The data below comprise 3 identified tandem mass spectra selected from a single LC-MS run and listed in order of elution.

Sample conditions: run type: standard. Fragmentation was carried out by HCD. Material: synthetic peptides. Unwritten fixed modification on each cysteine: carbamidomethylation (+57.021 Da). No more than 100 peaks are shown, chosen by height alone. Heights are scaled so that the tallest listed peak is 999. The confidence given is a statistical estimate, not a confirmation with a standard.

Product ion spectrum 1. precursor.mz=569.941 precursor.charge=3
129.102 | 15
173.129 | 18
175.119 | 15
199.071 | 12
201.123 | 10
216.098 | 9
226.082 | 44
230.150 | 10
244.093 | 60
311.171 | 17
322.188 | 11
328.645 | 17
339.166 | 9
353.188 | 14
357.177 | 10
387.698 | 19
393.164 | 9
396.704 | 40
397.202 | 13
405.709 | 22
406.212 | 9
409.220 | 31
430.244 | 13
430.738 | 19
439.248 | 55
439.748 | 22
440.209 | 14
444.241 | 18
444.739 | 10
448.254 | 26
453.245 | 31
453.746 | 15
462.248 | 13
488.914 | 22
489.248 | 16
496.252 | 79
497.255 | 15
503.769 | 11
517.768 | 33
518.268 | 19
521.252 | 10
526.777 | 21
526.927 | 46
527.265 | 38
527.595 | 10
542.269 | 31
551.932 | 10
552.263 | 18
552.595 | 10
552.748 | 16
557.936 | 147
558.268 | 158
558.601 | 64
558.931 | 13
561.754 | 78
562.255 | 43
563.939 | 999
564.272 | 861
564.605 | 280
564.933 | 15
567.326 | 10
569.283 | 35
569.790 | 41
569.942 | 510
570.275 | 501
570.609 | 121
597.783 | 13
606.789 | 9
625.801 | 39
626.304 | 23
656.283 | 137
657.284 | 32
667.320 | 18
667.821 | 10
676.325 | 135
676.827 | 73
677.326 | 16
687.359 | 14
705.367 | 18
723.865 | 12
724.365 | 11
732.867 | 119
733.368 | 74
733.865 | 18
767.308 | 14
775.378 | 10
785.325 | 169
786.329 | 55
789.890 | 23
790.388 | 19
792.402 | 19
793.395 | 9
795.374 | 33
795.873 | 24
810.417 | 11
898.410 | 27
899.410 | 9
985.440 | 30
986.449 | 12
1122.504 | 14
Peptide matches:
1. ENLTKHSIECSSFR (99%)
Mods: only the fixed ones
Elemental formula: C71H114N22O25S
Monoisotopic mass: 1706.8046 Da
Explained intensity: 85%
Neutral mass: 1706.801 Da
Interpreted peaks: {"175.119": "y1", "322.188": "y2", "409.220": "y3", "496.252": "y4", "656.283": "y5", "328.645": "y5++", "785.325": "y6", "393.164": "y6++", "898.410": "y7", "985.440": "y8", "1122.504": "y9", "561.754": "y9++", "625.801": "y10++", "676.325": "y11++", "732.867": "y12++", "488.914": "y12+++", "789.890": "y13++", "526.927": "y13+++", "244.093": "b2", "357.177": "b3", "810.417": "b7", "405.709": "b7++", "462.248": "b8++", "526.777": "b9++", "606.789": "b10++", "767.308": "y6-H2O", "552.748": "y9-H2O++", "667.320": "y11-H2O++", "723.865": "y12-H2O++", "226.082": "b2-H2O", "339.166": "b3-H2O", "705.367": "b6-H2O", "353.188": "b6-H2O++", "792.402": "b7-H2O", "396.704": "b7-H2O++", "453.245": "b8-H2O++", "517.768": "b9-H2O++", "597.783": "b10-H2O++", "216.098": "a2", "563.939": "prec-H2O+++", "569.942": "prec+++", "173.129": "internal SI-CO", "201.123": "internal SI", "230.150": "internal TK", "397.202": "b7-H2O++ iso1", "406.212": "b7++ iso1", "453.746": "b8-H2O++ iso1", "489.248": "y12+++ iso1", "497.255": "y4 iso1", "518.268": "b9-H2O++ iso1", "527.265": "y13+++ iso1", "527.595": "y13+++ iso2", "562.255": "y9++ iso1", "564.272": "prec-H2O+++ iso1", "564.605": "prec-H2O+++ iso2", "570.275": "prec+++ iso1", "570.609": "prec+++ iso2", "626.304": "y10++ iso1", "657.284": "y5 iso1", "667.821": "y11-H2O++ iso1", "676.827": "y11++ iso1", "677.326": "y11++ iso2", "724.365": "y12-H2O++ iso1", "733.368": "y12++ iso1", "733.865": "y12++ iso2", "786.329": "y6 iso1", "790.388": "y13++ iso1", "899.410": "y7 iso1", "986.449": "y8 iso1"}

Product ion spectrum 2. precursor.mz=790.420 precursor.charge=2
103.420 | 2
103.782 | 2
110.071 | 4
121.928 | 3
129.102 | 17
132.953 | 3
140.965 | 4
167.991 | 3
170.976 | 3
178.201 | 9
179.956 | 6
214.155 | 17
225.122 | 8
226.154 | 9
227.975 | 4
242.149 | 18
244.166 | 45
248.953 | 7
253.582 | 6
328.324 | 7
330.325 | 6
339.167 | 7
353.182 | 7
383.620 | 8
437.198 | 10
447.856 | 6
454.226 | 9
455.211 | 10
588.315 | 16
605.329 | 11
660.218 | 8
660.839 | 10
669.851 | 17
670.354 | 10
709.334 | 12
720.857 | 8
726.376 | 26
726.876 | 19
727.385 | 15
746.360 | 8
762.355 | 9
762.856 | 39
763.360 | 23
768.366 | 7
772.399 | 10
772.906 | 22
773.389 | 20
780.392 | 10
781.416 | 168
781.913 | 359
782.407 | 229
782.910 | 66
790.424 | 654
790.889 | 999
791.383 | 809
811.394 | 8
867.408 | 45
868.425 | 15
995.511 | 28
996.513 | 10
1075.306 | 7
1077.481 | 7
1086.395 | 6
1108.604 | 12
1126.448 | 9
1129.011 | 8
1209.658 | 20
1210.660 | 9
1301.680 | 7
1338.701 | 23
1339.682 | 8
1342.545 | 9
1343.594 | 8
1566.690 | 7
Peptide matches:
1. QLETLKSAYNTSPK (99%)
Mods: none
Elemental formula: C69H114N18O24
Monoisotopic mass: 1578.8253 Da
Explained intensity: 37%
Neutral mass: 1578.825 Da
Interpreted peaks: {"244.166": "y2", "780.392": "y7", "867.408": "y8", "995.511": "y9", "1108.604": "y10", "1209.658": "y11", "605.329": "y11++", "1338.701": "y12", "669.851": "y12++", "242.149": "b2", "129.102": "y1-H2O", "226.154": "y2-H2O", "660.839": "y12-H2O++", "225.122": "b2-NH3", "353.182": "b3-H2O", "454.226": "b4-H2O", "455.211": "b4-NH3", "214.155": "a2", "781.416": "prec-H2O++", "781.913": "prec-NH3++", "790.424": "prec++", "670.354": "y12++ iso1", "996.513": "y9 iso1", "1210.660": "y11 iso1"}

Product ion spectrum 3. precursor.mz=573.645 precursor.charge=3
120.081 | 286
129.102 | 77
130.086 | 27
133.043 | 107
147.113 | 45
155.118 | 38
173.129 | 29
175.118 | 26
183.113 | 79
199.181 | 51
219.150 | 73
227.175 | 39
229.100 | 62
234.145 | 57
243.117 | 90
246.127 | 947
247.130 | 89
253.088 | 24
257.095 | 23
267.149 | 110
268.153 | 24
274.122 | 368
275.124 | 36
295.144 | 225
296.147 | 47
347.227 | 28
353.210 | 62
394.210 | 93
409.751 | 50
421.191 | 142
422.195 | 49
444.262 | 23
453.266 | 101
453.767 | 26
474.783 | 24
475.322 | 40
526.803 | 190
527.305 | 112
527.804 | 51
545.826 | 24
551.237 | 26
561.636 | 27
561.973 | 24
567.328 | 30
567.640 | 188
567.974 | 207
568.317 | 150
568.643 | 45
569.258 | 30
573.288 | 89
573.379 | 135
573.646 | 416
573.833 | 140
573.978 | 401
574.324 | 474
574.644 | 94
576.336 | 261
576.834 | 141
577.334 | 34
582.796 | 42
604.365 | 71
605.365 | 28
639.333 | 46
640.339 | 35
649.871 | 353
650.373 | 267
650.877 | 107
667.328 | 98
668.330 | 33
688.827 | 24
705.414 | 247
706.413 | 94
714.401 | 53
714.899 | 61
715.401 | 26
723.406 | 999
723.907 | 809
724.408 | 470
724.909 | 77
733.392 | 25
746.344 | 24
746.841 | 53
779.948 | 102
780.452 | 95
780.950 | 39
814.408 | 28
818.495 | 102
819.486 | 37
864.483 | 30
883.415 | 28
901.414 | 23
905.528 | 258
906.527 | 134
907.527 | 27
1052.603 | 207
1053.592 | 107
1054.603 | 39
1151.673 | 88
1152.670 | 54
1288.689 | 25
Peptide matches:
1. CLFFVFSLTEKLSK (99%)
Mods: only the fixed ones
Elemental formula: C82H127N17O21S
Monoisotopic mass: 1717.9113 Da
Explained intensity: 82%
Neutral mass: 1717.913 Da
Interpreted peaks: {"147.113": "y1", "234.145": "y2", "347.227": "y3", "475.322": "y4", "604.365": "y5", "705.414": "y6", "353.210": "y6++", "818.495": "y7", "409.751": "y7++", "905.528": "y8", "453.266": "y8++", "1052.603": "y9", "526.803": "y9++", "1151.673": "y10", "576.336": "y10++", "649.871": "y11++", "723.406": "y12++", "779.948": "y13++", "274.122": "b2", "421.191": "b3", "667.328": "b5", "129.102": "y1-H2O", "130.086": "y1-NH3", "444.262": "y8-H2O++", "567.328": "y10-H2O++", "714.401": "y12-H2O++", "714.899": "y12-NH3++", "883.415": "b7-H2O", "133.043": "a1", "246.127": "a2", "639.333": "a5", "567.640": "prec-H2O+++", "573.646": "prec+++", "267.149": "internal FF-CO", "295.144": "internal FF", "394.210": "internal FFV", "120.081": "immonium F", "247.130": "a2 iso1", "268.153": "internal FF-CO iso1", "275.124": "b2 iso1", "296.147": "internal FF iso1", "422.195": "b3 iso1", "453.767": "y8++ iso1", "527.305": "y9++ iso1", "527.804": "y9++ iso2", "567.974": "prec-H2O+++ iso1", "573.978": "prec+++ iso1", "576.834": "y10++ iso1", "577.334": "y10++ iso2", "605.365": "y5 iso1", "640.339": "a5 iso1", "650.373": "y11++ iso1", "650.877": "y11++ iso2", "668.330": "b5 iso1", "706.413": "y6 iso1", "715.401": "y12-NH3++ iso1", "723.907": "y12++ iso1", "724.408": "y12++ iso2", "724.909": "y12++ iso3", "780.452": "y13++ iso1", "780.950": "y13++ iso2", "906.527": "y8 iso1", "907.527": "y8 iso2", "1152.670": "y10 iso1"}